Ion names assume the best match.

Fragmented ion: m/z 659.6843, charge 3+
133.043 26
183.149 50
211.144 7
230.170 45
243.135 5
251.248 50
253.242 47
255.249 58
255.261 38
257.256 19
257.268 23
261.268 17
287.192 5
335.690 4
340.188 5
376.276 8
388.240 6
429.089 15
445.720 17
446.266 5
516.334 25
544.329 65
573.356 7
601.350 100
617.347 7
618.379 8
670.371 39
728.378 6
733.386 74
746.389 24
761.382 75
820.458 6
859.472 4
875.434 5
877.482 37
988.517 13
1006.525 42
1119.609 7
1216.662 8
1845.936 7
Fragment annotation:
y5+	820.458
y6+	877.482
y7+	1006.525
y8+	1119.609
y9+	1216.662
b1+	287.192
b2+	388.240
b4+	544.329
b5+	601.350
b6+	761.382
b14+	1845.936
y2-H2O+	243.135
y6-H2O+	859.472
y7-H2O+	988.517
a4+	516.334
a5+	573.356
a6+	733.386
internal PIE	340.188
internal GSK[TMT6plex]D	617.347
immonium C(cam)	133.043
whole tag	230.170
Interpretation: [TMT6plex]-GTGVGC[Carbamidomethyl]PIEGSK[TMT6plex]DEL
Certainty: 99%
Alternative assignments: nothing close
Modified residues: a TMT 6/10/11-plex tag on the N-terminus, carbamidomethylation on C6 and a TMT 6/10/11-plex tag on K12; Molecular formula: C78[13C]8H143N19[15N]2O29S; Error: +1.0 ppm; Backbone bonds with an ion: 10 of 14; Protein match: Mitochondrial peptide methionine sulfoxide reductase (A0A3Q2FXK9); Organism: Cyprinodon variegatus; Neutral mass: 1976.031 Da; Stretches of unproven order: G3-V4, S11-E14

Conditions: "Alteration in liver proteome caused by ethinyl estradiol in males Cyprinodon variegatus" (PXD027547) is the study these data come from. Sampled organism(s): Cyprinodon variegatus. Sample details: run type: fraction series; material: liver; sex: male; TMT mix: 5 ethinyl estradiol 100 ng/L pools and 5 solvent control (DMSO) pools; time: 7 days exposure. Enzymatic digestion was performed using trypsin. Instrument = LTQ Orbitrap Elite.